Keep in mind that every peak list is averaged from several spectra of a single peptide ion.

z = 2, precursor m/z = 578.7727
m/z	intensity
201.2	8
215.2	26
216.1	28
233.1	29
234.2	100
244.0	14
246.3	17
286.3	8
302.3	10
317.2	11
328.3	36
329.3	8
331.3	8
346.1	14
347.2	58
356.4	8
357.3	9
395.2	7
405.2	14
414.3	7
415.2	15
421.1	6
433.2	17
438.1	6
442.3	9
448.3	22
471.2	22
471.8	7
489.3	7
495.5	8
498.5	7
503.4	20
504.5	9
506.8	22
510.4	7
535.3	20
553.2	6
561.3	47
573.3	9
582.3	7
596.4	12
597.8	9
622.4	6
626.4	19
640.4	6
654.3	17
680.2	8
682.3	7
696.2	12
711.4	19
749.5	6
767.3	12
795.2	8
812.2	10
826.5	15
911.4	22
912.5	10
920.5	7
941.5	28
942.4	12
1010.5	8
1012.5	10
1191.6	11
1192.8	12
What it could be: {"SGADDAHWAVK": "99%"}
Modifications: none
Elemental formula: C50H73N15O17
Monoisotopic mass: 1155.5309 Da
Matched intensity: 30%
Backbone bonds with an ion: 10 of 10
Species: Escherichia coli
Peak labels:
y(8)+	941.5
b(3)+	216.1
b(9)+	911.4
y(9)++	506.8
y(10)++	535.3
y(4)+	503.4
y(6)+	711.4
y(2)+	246.3
b(7)+	654.3
y(7)+	826.5
y(8)+ isotope	942.4
y(3)+	317.2
y(9)+	1012.5
b(9)+ isotope	912.5
b(10)+	1010.5
y(6)++	356.4
b(4)+	331.3
a(6)+	489.3
y(5)+	640.4
y(5)-H2O+	622.4

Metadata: Species sampled: Escherichia coli. Fragmentation = HCD. MS2 resolution: low (0.5 m/z tolerance).